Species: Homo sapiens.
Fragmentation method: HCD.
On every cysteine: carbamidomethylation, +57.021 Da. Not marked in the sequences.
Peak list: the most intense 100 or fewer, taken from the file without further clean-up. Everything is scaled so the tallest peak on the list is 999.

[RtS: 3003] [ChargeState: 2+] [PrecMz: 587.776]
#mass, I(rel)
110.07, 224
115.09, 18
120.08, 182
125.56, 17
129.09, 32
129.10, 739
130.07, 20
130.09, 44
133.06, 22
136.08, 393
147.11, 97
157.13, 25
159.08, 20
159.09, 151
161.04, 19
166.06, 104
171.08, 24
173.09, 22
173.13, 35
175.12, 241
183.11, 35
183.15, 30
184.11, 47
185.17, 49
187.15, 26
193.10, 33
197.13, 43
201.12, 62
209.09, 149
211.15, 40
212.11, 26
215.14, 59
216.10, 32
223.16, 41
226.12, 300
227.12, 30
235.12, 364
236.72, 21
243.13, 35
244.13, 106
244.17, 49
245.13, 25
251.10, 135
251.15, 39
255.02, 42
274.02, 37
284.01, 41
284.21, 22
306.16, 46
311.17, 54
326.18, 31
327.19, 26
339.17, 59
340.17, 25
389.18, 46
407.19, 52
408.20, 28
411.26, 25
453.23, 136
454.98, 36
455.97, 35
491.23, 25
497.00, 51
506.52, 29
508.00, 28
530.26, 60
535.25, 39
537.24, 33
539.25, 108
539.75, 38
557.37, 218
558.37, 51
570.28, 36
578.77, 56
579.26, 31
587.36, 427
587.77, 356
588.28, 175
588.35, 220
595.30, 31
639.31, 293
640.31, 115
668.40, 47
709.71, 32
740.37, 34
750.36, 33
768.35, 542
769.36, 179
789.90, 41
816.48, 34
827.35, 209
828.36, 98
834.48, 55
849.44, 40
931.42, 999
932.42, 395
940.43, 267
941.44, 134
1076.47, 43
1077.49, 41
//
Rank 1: DKYEWFMR (prob. 0.99)
Modifications: none
Calculated mass: 1173.5277 Da
Stretches of unproven order: none
Ion assignments:
y6: 931.42
y5: 768.35
y6 isotope: 932.42
Y immonium: 136.08
precursor++: 587.77
b2-H2O: 226.12
y4: 639.31
y1: 175.12
F immonium: 120.08
y5 isotope: 769.36
precursor++ isotope: 588.28
W immonium: 159.09
y3: 453.23
y4 isotope: 640.31
b2: 244.13
y7++: 530.26
precursor-H2O++: 578.77
b3: 407.19
b3-H2O: 389.18
y2: 306.16
precursor-NH3++: 579.26
b2-H2O isotope: 227.12
b3 isotope: 408.20
b2 isotope: 245.13